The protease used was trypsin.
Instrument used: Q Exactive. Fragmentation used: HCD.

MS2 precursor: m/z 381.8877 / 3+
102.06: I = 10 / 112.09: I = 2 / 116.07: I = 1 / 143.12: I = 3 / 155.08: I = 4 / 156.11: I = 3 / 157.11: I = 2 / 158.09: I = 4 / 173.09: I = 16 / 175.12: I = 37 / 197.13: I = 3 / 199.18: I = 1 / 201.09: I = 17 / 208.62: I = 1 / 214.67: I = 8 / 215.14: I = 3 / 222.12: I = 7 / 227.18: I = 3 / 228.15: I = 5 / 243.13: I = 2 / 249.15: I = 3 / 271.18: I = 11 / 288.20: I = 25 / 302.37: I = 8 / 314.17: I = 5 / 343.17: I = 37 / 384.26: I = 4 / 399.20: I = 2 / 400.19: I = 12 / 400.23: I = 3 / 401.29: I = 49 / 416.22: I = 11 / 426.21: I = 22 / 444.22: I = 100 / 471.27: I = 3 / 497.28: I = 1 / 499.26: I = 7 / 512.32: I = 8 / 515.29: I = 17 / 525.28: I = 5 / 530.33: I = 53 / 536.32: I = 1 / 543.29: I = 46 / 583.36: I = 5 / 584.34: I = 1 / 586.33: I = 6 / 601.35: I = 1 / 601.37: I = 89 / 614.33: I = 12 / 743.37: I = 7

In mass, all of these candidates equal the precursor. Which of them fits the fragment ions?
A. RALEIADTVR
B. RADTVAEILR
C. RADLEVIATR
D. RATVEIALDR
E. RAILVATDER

B (RADTVAEILR).

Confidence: almost certain, 99%
Fragment assignments: 175.12 = y1, 288.20 = y2, 401.29 = y3, 530.33 = y4, 601.37 = y5, 228.15 = b2, 343.17 = b3, 444.22 = b4, 543.29 = b5, 614.33 = b6, 743.37 = b7, 157.11 = y1-H2O, 158.09 = y1-NH3, 271.18 = y2-NH3, 384.26 = y3-NH3, 512.32 = y4-H2O, 583.36 = y5-H2O, 584.34 = y5-NH3, 426.21 = b4-H2O, 525.28 = b5-H2O, 416.22 = a4, 515.29 = a5, 586.33 = a6, 173.09 = int. AE-CO, 199.18 = int. IL-CO, 201.09 = int. AE, 215.14 = int. EI-CO, 227.18 = int. IL, 243.13 = int. EI, 314.17 = int. AEI, 102.06 = immonium E, 112.09 = immonium R-NH3